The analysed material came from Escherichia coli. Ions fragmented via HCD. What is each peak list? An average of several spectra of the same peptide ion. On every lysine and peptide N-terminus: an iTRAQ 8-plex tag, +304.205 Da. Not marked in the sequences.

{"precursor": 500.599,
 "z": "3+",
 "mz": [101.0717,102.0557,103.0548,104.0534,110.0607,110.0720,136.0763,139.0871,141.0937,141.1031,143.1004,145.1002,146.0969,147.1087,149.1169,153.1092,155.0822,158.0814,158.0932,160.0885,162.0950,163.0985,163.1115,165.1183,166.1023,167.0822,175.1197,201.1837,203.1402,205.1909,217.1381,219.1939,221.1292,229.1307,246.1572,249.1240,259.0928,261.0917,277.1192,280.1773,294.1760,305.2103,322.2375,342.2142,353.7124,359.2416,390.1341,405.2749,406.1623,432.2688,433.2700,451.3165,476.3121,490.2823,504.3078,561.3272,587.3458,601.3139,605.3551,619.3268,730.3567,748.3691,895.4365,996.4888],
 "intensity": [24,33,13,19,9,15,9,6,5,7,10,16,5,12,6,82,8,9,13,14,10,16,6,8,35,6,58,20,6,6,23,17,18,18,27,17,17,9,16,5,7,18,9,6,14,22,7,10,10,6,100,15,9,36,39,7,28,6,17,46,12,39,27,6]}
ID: QATFEEMIAR
How sure: 0.99
PTMs: only the fixed ones
Monoisotopic mass: 1498.7757 Da
Cleavages seen: 9 of 9
Protein match: Large ribosomal subunit protein uL13 (rplM, P0AA10)
Position in protein: 86-95
Order not shown by the fragments: none
Labelled peaks:
- imm. Q, 101.07
- imm. E, 102.06
- imm. M, 104.05
- y1-NH3, 158.09
- y1, 175.12
- int TF-CO, 221.13
- y2-NH3, 229.13
- y2, 246.16
- int TF, 249.12
- int EE, 259.09
- int EM, 261.09
- int FE, 277.12
- intact tag, 305.21
- y3-NH3, 342.21
- y3, 359.24
- int EEM, 390.13
- a1, 405.27
- int FEE, 406.16
- b1, 433.27
- a2, 476.31
- y4, 490.28
- b2, 504.31
- b3-H2O, 587.35
- y5-H2O, 601.31
- b3, 605.36
- y5, 619.33
- y6-H2O, 730.36
- y6, 748.37
- y7, 895.44
- y8, 996.49